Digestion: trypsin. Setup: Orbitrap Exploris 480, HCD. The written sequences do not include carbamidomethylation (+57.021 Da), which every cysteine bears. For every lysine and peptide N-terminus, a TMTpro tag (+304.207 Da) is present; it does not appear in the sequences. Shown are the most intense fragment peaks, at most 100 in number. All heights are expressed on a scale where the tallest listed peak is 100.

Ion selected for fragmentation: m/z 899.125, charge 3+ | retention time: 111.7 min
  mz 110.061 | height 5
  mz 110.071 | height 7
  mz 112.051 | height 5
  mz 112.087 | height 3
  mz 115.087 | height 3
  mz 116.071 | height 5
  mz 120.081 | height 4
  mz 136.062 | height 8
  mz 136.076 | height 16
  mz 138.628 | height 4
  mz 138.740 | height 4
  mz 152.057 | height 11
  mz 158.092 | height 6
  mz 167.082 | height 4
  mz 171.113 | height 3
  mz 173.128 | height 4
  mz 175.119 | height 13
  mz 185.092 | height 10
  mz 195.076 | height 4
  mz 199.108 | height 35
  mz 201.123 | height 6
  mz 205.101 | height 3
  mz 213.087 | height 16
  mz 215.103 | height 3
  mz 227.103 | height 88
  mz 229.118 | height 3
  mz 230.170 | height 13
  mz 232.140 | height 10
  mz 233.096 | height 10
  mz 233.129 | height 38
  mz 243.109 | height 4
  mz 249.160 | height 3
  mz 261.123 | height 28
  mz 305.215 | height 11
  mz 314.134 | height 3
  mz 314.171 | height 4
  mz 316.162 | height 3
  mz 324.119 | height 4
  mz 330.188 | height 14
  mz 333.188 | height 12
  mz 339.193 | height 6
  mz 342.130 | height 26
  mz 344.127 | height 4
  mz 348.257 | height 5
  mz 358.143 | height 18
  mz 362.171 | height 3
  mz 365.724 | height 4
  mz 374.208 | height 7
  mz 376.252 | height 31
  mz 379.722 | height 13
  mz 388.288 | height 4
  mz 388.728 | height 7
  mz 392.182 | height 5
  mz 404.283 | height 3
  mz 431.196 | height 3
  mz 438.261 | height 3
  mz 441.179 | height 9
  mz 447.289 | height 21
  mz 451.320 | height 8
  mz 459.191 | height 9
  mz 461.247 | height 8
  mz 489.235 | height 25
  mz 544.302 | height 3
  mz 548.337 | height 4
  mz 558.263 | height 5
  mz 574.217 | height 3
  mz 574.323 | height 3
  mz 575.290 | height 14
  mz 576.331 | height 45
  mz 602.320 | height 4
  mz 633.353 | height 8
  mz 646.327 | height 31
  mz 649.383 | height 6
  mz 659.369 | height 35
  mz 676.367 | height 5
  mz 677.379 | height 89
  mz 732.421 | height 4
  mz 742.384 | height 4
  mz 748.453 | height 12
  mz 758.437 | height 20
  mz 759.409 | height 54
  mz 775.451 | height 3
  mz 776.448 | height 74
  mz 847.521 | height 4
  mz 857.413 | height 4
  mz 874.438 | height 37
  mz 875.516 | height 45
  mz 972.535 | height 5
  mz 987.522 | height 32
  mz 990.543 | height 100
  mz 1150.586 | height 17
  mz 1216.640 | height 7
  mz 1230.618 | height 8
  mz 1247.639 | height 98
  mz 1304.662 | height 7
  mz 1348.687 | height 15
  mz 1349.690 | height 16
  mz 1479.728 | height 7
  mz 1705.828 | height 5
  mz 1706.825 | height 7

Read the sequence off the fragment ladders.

A neutral mass of 2694.353 Da follows from the precursor at m/z 899.125 with charge 3+.

We read the y series from the C-terminus, starting from water plus a proton (19.018):
y1 175.119: +156.101 = R
y2 232.140: +57.021 = G
y3 333.188: +101.048 = T
y4 461.247: +128.059 = Q
y5 575.290: +114.043 = N
y6 646.327: +71.037 = A
y7 759.409: +113.082 = L/I
y8 874.438: +115.029 = D
y9 987.522: +113.084 = L/I
y10 1150.586: +163.064 = Y
y11 1247.639: +97.053 = P
y12 1348.687: +101.048 = T
y13 1479.728: +131.041 = M
y15 1705.828: +226.100 = a gap that fits E + P (order open)
The gap from the last y ion to the whole peptide (MH+) is 989.53, which corresponds to a gap that this step does not resolve

b ladder as read from the N-terminus, with a proton (1.007) as the base:
b1 376.252: +375.245 = A with the terminal +304.21
b2 447.289: +71.037 = A
b3 576.331: +129.042 = E
b4 677.379: +101.048 = T
b5 776.448: +99.069 = V
b6 875.516: +99.068 = V
b7 990.543: +115.027 = D
b9 1216.640: +226.097 = a gap that fits E + P (order open)

Sequence with mass gaps: AAETVVD[gap 226.097]MTPYLDLANQTGR. L is written for L/I.

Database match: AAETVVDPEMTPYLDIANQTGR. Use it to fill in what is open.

The gap of 226.097 is PE, calculated 226.095.
The whole peptide comes to 2694.350 Da, against 2694.353 measured.

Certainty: 0.99
Assignments: imm. R-NH3 112.087; imm. Y 136.076; y1-NH3+ 158.092; int(TP-CO) 171.113; int(TV-CO) 173.128; y1+ 175.119; int(DP-CO) 185.092; int(TP) 199.108; int(TV) 201.123; int(MT-CO) 205.101; int(DP) 213.087; int(VD) 215.103; int(PE) 227.103; int(LD) 229.118; y2+ 232.140; int(MT) 233.096; int(PY-CO) 233.129; int(NQ) 243.109; int(PY) 261.123; intact tag 305.215; int(VVD) 314.171; y3-NH3+ 316.162; int(DPE-H2O) 324.119; y3+ 333.188; int(DPE) 342.130; a1+ 348.257; int(PEM) 358.143; int(TPY) 362.171; int(PYL) 374.208; b1+ 376.252; int(YLD) 392.182; b2+ 447.289; int(PEMT) 459.191; y4+ 461.247; int(PYLD) 489.235; a3+ 548.337; y5-NH3+ 558.263; y5+ 575.290; b3+ 576.331; int(PYLDI) 602.320; y6+ 646.327; a4+ 649.383; b4-H2O+ 659.369; b4+ 677.379; y7-NH3+ 742.384; a5+ 748.453; b5-H2O+ 758.437; y7+ 759.409; b5+ 776.448; a6+ 847.521; y8-NH3+ 857.413; y8+ 874.438; b6+ 875.516; b7-H2O+ 972.535; y9+ 987.522; b7+ 990.543; y10+ 1150.586; b9+ 1216.640; y11-NH3+ 1230.618; y11+ 1247.639; y12+ 1348.687; y12+ M+1 1349.690; y13+ 1479.728; y15+ 1705.828; y15+ M+1 1706.825